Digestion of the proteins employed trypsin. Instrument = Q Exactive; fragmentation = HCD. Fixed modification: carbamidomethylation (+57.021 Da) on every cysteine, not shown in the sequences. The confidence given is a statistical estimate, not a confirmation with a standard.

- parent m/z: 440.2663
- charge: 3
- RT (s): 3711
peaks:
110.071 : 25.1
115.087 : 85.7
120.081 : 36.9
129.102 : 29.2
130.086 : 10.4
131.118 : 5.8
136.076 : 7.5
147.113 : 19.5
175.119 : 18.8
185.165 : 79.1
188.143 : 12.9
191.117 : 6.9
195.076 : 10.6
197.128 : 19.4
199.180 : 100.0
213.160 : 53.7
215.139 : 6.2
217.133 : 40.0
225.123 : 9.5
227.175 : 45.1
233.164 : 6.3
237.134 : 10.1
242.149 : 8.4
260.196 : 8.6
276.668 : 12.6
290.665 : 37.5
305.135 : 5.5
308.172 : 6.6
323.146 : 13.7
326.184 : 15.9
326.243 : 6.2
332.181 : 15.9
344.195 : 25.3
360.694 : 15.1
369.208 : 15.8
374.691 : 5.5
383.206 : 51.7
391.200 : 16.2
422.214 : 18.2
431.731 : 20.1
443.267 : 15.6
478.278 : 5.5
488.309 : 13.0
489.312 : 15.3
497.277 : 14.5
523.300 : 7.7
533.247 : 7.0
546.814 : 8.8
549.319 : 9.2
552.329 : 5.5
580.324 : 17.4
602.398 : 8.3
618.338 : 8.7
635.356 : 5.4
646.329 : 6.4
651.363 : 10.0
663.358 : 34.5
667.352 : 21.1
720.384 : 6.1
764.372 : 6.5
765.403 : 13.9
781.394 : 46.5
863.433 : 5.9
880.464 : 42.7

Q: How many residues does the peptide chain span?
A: 12 amino acid residues.

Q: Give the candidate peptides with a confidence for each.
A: LLVIVNGSYGKR
Posterior probability: 0.98
Next best: none close

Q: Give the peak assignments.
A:
  136.076 imm. Y
  175.119 y1
  199.180 a2
  227.175 b2
  326.243 b3
  391.200 y7(2+)
  431.731 y8-H2O(2+)
  497.277 y9(2+)
  523.300 y4
  546.814 y10(2+)
  667.352 y6
  764.372 y7-NH3
  781.394 y7
  863.433 y8-NH3
  880.464 y8

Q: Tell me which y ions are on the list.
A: y1, y4, y6, y7, y8, y9 and y10.